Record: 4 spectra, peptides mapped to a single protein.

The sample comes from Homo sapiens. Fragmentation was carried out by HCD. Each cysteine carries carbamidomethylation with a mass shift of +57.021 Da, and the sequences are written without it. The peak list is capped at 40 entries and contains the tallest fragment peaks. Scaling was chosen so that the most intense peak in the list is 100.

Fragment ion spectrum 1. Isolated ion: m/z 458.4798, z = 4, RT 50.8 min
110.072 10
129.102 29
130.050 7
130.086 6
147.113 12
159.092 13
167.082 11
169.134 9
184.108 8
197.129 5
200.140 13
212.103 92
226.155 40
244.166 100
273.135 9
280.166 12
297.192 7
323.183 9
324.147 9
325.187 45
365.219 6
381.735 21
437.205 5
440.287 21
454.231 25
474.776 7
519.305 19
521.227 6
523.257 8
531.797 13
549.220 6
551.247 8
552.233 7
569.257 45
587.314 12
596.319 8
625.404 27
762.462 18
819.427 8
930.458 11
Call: PNIEDAENWHGKPVPK [90%]
Marked peaks:
147.113 → y1
244.166 → y2
440.287 → y4
625.404 → y6
762.462 → y7
381.735 → y7++
474.776 → y8++
531.797 → y9++
596.319 → y10++
212.103 → b2
325.187 → b3
454.231 → b4
569.257 → b5
129.102 → y1-H2O
130.086 → y1-NH3
226.155 → y2-H2O
587.314 → y10-H2O++
437.205 → b4-NH3
551.247 → b5-H2O
552.233 → b5-NH3
184.108 → a2
297.192 → a3
169.134 → internal PV-CO
197.129 → internal PV
323.183 → internal HGK
324.147 → internal WH
110.072 → H immonium
159.092 → W immonium

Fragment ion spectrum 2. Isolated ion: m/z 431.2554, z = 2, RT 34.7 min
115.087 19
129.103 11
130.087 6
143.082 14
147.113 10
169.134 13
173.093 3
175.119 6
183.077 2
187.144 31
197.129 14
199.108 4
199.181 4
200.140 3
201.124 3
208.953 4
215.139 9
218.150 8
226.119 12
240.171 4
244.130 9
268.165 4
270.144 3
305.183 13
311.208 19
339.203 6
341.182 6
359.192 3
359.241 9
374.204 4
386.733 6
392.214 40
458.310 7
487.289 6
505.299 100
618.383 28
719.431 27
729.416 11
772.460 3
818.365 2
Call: AATIISSAK [99%]
Marked peaks:
147.113 → y1
218.150 → y2
305.183 → y3
392.214 → y4
505.299 → y5
618.383 → y6
719.431 → y7
143.082 → b2
244.130 → b3
129.103 → y1-H2O
130.087 → y1-NH3
200.140 → y2-H2O
201.124 → y2-NH3
374.204 → y4-H2O
487.289 → y5-H2O
772.460 → y8-H2O
386.733 → y8-H2O++
226.119 → b3-H2O
339.203 → b4-H2O
115.087 → a2
173.093 → internal AT
187.144 → internal TI-CO
197.129 → internal TI-H2O
215.139 → internal TI
359.192 → internal ISSA

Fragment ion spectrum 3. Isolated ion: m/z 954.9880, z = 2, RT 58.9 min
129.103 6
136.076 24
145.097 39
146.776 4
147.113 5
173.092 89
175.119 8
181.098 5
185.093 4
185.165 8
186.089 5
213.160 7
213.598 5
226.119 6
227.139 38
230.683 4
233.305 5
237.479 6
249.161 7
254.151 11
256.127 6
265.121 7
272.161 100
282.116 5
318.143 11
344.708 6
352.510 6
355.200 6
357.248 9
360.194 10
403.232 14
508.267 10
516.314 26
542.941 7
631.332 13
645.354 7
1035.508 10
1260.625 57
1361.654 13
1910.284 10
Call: TAVIYTPQENFEIGQAK [99%]
Marked peaks:
147.113 → y1
403.232 → y4
516.314 → y5
645.354 → y6
1035.508 → y9
1260.625 → y11
1361.654 → y12
173.092 → b2
272.161 → b3
129.103 → y1-H2O
254.151 → b3-H2O
145.097 → a2
185.165 → internal VI-CO
186.089 → internal GQ
213.160 → internal VI
226.119 → internal PQ
265.121 → internal YT
136.076 → Y immonium

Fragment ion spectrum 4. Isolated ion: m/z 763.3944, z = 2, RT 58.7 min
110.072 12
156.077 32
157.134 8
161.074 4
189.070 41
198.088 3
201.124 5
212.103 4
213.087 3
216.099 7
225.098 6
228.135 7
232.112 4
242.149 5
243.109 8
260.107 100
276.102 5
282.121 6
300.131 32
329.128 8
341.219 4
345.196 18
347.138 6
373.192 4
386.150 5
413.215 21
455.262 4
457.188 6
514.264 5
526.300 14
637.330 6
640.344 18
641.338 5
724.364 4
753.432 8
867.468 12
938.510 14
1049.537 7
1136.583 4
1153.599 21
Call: MGAISQANINLIGSH [99%]
Marked peaks:
156.077 → y1
243.109 → y2
300.131 → y3
413.215 → y4
526.300 → y5
640.344 → y6
753.432 → y7
867.468 → y8
938.510 → y9
1153.599 → y11
189.070 → b2
260.107 → b3
373.192 → b4
225.098 → y2-H2O
282.121 → y3-H2O
1049.537 → y10-NH3
1136.583 → y11-NH3
161.074 → a2
232.112 → a3
345.196 → a4
198.088 → internal SQ-H2O
201.124 → internal IS
216.099 → internal SQ
228.135 → internal NI
242.149 → internal GAI
341.219 → internal INL
455.262 → internal NINL
110.072 → H immonium

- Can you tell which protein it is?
  Transketolase-like protein 2 (TKTL2, Q9H0I9).

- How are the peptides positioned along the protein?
  PNIEDAENWHGKPVPK (253-268), MGAISQANINLIGSH (406-420), TAVIYTPQENFEIGQAK (481-497), AATIISSAK (546-554).

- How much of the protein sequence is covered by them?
  57 of 626 amino acid residues (9%).